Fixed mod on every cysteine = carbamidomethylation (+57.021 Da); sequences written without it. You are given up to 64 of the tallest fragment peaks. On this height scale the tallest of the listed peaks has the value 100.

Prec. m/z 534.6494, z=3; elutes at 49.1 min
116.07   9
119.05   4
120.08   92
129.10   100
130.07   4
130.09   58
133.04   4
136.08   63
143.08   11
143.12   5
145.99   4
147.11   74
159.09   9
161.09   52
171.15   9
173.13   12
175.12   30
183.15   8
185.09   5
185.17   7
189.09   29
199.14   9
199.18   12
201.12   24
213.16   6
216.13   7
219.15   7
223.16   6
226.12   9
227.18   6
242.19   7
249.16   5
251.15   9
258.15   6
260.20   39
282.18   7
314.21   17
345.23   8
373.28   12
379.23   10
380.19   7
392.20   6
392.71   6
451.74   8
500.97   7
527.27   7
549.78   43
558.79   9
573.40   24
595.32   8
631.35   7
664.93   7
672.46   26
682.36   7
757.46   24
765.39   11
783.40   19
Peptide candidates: {"TSSKLEHFVSILLK": "99%"}
Chemical formula: C74H124N18O21
Monoisotopic mass: 1600.9188 Da
Precursor mass error: +4.7 ppm
Share of listed intensity explained: 68%
From protein: Volume-regulated anion channel subunit LRRC8A (Lrrc8a, Q80WG5)
Protein's organism: Mus musculus
Annotation:
m/z 129.10: y1-H2O
m/z 120.08: imm(F)
m/z 147.11: y1
m/z 130.09: y1-NH3
m/z 161.09: a2
m/z 549.78: b10-H2O^2
m/z 260.20: y2
m/z 189.09: b2
m/z 672.46: y6
m/z 201.12: SI internal
m/z 573.40: y5
m/z 783.40: b7
m/z 314.21: SIL internal
m/z 199.18: IL-CO internal
m/z 373.28: y3
m/z 173.13: SI-CO internal
m/z 765.39: b7-H2O
m/z 558.79: b10^2
m/z 500.97: y13^3
m/z 216.13: SK internal
m/z 380.19: LEH internal
m/z 242.19: y2-H2O
m/z 392.20: b7^2
m/z 227.18: IL internal

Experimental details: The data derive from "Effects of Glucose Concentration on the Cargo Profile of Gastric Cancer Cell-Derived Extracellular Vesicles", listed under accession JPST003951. Species: Mus musculus. Conditions of this sample: strain: GAN-KP gastric cancer cells; material: extracellular vesicles from conditioned medium. Peptides were generated by digestion with trypsin. The measurements were made on Q Exactive.